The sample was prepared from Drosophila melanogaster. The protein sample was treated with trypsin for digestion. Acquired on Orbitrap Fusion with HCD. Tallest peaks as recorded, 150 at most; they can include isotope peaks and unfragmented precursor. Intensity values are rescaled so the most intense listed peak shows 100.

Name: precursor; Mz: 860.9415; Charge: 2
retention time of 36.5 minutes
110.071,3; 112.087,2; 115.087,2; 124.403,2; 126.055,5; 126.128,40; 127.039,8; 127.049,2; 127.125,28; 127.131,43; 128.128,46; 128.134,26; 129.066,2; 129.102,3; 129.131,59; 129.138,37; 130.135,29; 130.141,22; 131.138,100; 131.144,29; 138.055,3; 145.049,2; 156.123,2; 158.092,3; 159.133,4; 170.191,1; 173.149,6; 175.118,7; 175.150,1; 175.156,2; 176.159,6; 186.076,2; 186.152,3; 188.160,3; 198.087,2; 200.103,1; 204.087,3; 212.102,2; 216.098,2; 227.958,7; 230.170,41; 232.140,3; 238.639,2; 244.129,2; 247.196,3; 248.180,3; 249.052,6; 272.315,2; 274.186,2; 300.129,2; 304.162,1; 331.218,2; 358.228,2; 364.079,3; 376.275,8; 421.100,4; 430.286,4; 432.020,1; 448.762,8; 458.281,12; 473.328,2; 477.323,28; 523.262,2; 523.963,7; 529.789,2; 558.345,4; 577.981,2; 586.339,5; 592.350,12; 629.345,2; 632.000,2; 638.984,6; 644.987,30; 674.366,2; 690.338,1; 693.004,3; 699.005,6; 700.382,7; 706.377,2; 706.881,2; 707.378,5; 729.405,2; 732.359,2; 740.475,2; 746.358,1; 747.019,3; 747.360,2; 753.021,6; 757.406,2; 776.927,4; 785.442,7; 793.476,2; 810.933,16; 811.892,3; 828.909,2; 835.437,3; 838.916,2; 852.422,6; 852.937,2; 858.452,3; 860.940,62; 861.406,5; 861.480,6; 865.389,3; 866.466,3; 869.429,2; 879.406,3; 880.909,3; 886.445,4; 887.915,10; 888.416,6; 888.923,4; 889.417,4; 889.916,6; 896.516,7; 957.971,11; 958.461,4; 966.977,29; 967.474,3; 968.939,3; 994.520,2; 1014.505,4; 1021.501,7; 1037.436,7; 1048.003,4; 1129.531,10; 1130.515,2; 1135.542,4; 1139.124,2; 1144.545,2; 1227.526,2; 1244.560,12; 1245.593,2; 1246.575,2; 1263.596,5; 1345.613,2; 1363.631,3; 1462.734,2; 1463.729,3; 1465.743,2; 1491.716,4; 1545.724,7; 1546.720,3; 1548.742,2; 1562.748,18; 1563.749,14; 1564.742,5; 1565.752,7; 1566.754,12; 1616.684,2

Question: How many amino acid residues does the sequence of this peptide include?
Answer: It has 10 residues.

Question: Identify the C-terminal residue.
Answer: That is lysine (K).

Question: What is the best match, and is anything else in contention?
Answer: [TMT6plex]-K[Succinyl]QNGEQDDTK[TMT6plex]
Assignment confidence: good

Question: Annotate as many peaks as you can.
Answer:
  131.14 tag reporter
  860.94 precursor^2+
  129.13 tag reporter
  128.13 tag reporter
  127.13 tag reporter
  230.17 tag ion
  126.13 tag reporter
  129.14 tag reporter
  131.14 tag reporter
  130.14 tag reporter
  477.32 y2
  127.13 tag reporter
  128.13 tag reporter
  130.14 tag reporter
  1244.56 b8
  592.35 y3
  458.28 b1
  1129.53 b7
  376.28 y1
  700.38 b3
  1021.50 y7
  852.42 precursor-NH3^2+
  707.38 y4
  1263.60 y9
  586.34 b2
  1135.54 y8
  886.45 b5
  1014.51 b6
  558.35 a2
  430.29 a1
  858.45 a5
  835.44 y5
  757.41 b4
  1246.58 y9-NH3
  729.41 a4
  1245.59 y9-H2O
  1345.61 b9
  300.13 int(QNG)
  1227.53 b8-NH3

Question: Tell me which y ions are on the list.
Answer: y1, y2, y3, y4, y5, y7, y8 and y9.

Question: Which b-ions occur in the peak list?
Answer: b1, b2, b3, b4, b5, b6, b7, b8 and b9.

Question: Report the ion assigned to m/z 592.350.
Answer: Ion y3 is the peak at m/z 592.350: the last 3 residues (DTK), charge 1+.